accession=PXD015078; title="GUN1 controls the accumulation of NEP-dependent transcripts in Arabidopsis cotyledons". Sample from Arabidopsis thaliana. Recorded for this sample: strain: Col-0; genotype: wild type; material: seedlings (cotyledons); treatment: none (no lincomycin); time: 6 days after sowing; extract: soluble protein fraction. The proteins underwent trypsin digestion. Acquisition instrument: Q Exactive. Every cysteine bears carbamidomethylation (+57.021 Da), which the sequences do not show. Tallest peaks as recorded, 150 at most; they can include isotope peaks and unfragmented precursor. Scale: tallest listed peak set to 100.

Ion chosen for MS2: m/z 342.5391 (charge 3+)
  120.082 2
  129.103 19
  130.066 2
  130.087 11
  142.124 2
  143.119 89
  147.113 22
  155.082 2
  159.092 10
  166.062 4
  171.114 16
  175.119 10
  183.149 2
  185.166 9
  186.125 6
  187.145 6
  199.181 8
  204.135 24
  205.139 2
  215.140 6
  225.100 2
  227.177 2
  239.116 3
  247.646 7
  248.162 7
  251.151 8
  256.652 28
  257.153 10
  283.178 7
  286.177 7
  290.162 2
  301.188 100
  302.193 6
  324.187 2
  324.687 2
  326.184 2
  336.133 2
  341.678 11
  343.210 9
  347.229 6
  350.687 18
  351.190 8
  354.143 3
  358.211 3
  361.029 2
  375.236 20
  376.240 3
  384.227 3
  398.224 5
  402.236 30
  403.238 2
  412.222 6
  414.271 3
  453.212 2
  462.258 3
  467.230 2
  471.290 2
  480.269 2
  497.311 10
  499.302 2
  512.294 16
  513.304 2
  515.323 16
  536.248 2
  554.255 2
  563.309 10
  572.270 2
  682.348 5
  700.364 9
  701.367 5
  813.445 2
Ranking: {"VLIHTDVTK": "99%"}
Modifications: none; Precursor error: +3.7 ppm; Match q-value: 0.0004; Measured neutral mass: 1024.595 Da; Order not shown by the fragments: V1-L2
Identified fragments:
| m/z | ion |
|---|---|
| 147.113 | y1 |
| 129.103 | y1-H2O |
| 350.687 | y6(2+) |
| 130.087 | y1-NH3 |
| 563.309 | y5 |
| 185.166 | a2 |
| 700.364 | y6 |
| 351.190 | y6(2+) isotope |
| 248.162 | y2 |
| 347.229 | y3 |
| 398.224 | y7-H2O(2+) |
| 701.367 | y6 isotope |
| 682.348 | y6-H2O |
| 462.258 | y4 |
| 513.304 | precursor(2+) |
| 813.445 | y7 |